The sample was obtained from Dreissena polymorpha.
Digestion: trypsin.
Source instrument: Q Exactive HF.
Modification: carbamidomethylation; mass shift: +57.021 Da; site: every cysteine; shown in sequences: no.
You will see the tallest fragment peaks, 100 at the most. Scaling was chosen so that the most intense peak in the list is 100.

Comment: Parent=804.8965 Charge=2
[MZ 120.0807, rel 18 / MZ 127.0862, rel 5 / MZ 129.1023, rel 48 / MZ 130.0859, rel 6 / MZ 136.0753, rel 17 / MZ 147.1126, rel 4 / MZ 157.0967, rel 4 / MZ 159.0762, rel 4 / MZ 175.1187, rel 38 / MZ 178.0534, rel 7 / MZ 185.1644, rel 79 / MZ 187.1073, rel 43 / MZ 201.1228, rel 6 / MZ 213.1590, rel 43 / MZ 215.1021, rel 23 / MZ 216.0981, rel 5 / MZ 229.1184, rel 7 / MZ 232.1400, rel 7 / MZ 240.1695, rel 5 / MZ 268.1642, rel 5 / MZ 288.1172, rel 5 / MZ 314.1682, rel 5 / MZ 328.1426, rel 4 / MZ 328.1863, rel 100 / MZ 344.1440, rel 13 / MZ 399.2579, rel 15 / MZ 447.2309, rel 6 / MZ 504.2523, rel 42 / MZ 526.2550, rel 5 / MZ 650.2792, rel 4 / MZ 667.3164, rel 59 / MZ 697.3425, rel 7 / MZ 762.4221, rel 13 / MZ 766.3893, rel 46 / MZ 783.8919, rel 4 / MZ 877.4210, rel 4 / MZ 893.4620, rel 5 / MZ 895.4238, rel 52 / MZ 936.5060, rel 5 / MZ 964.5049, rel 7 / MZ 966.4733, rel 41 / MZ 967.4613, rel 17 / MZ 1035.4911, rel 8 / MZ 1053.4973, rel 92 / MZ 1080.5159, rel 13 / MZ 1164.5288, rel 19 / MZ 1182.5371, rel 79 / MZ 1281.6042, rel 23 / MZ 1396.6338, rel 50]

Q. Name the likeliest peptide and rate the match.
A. LVDVESAEVYGSQGR
Est. probability: 99%

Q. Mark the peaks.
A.
- Imm-Y, 136.0753
- int SA, 159.0762
- y1, 175.1187
- a2, 185.1644
- int VD-CO, 187.1073
- int VE-CO, 201.1228
- b2, 213.1590
- int VD, 215.1021
- int SQ, 216.0981
- int VE, 229.1184
- y2, 232.1400
- int ESA, 288.1172
- int VDV, 314.1682
- b3, 328.1863
- int DVE, 344.1440
- y4, 447.2309
- y5, 504.2523
- y6, 667.3164
- y7, 766.3893
- y8-H2O, 877.4210
- y8, 895.4238
- y10-H2O, 1035.4911
- y10, 1053.4973
- y11-H2O, 1164.5288
- y11, 1182.5371
- y12, 1281.6042
- y13, 1396.6338